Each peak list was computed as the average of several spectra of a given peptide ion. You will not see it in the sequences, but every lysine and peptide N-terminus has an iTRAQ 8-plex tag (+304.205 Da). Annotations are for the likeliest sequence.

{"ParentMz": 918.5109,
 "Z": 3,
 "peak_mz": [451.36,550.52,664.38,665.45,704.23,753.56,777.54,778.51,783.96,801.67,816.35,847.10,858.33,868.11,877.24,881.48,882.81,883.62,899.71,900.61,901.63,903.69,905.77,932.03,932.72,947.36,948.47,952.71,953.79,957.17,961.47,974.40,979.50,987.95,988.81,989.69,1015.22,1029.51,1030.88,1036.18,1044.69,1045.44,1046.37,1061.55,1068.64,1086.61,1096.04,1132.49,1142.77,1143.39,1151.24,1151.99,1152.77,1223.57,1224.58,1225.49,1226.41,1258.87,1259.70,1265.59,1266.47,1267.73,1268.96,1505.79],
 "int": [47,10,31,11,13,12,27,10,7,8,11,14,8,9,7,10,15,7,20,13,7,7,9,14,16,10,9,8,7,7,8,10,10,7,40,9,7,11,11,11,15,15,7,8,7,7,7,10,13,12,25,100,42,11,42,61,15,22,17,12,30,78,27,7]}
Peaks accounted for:
451.36	y1 +K
550.52	y2 +V
664.38	y3 +N
777.54	y4 +L
801.67	b5
1029.51	b7 +EV
704.23	b10²⁺ +TFE
1505.79	b11 +V
753.56	b11²⁺
932.72	b15²⁺
988.81	b16²⁺ +I
1151.99	b19²⁺ +LNV
1044.69	y7-H2O
1143.39	b19-H2O²⁺
665.45	y3 M+1
778.51	y4 M+1
What it could be:
- GTPQIEVTFEVDAN[Deamidated]GILNVK (leaning, 75%)
- GTPQ[Deamidated]IEVTFEVDANGILNVK (doubtful, 10%)
- something else (doubtful, 15%)

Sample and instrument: Organism(s): Arabidopsis thaliana. The spectra were recorded with CID fragmentation. Fragments were measured at unit resolution, so match them within 0.5 m/z.